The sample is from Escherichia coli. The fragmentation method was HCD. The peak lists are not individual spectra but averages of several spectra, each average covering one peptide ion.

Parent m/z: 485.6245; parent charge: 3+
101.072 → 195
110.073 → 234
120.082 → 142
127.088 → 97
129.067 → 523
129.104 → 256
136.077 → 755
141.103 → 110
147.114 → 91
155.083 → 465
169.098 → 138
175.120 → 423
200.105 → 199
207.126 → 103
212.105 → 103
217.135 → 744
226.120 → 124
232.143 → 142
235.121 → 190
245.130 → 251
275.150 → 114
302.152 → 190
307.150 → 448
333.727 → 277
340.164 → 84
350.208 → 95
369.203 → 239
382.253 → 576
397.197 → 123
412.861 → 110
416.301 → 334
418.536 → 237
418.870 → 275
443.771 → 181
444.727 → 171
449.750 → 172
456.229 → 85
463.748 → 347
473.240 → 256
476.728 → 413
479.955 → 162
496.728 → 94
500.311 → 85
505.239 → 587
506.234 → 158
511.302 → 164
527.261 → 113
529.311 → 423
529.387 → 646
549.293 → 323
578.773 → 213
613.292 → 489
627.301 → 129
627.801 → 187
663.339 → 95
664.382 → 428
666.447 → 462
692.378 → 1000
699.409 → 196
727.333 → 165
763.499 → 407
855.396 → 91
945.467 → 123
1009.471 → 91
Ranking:
* RIATSYPHLLKR, probability 99%
Share of listed intensity explained: 40%
Species: Escherichia coli
Order not fixed by the main ion series: R1-S5, L10-K11
Interpreted peaks: b6 at 692.378; immonium Y at 136.077; y4 at 529.387; y6²⁺ at 382.253; y5 at 666.447; a6 at 664.382; y1 at 175.120; b5 at 529.311; y6 at 763.499; b8²⁺ at 463.748; y3 at 416.301; y5²⁺ at 333.727; immonium H at 110.073; b5-H2O at 511.302; prec-NH3³⁺ at 479.955; b2-NH3²⁺ at 127.088